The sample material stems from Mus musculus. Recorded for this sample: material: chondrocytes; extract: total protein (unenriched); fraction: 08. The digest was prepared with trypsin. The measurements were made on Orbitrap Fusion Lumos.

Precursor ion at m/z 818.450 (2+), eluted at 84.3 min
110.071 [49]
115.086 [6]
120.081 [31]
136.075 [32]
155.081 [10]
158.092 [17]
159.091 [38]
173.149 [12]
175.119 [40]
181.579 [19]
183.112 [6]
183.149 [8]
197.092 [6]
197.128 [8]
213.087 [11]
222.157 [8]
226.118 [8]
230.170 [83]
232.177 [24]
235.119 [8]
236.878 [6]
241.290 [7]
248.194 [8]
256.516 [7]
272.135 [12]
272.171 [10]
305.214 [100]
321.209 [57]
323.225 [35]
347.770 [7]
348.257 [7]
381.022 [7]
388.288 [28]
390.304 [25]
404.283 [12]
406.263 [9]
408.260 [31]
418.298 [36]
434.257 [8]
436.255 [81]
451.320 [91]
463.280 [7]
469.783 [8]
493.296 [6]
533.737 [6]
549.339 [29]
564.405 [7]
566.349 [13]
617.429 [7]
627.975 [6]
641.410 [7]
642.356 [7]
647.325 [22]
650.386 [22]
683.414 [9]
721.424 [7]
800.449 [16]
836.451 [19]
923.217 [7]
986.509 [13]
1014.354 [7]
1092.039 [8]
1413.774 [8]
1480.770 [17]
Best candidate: (tmtpro)-MLTADSFDK(tmtpro) (confidence 0.99)
Mods: a TMTpro tag on the N-terminus and a TMTpro tag on K9
Monoisotopic mass: 1634.8835 Da
Intensity explained: 36%
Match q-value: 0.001
Source protein: tRNA (guanine(37)-N(1))-methyltransferase (Trmt5, Q9D0C4)
Protein's organism: Mus musculus
Measured neutral mass: 1634.885 Da
Peak identities: 451.32 -> y1, 566.35 -> y2, 800.45 -> y4, 986.51 -> y6, 436.26 -> b1, 549.34 -> b2, 650.39 -> b3, 721.42 -> b4, 836.45 -> b5, 408.26 -> a1, 120.08 -> F immonium, 305.21 -> cleaved tag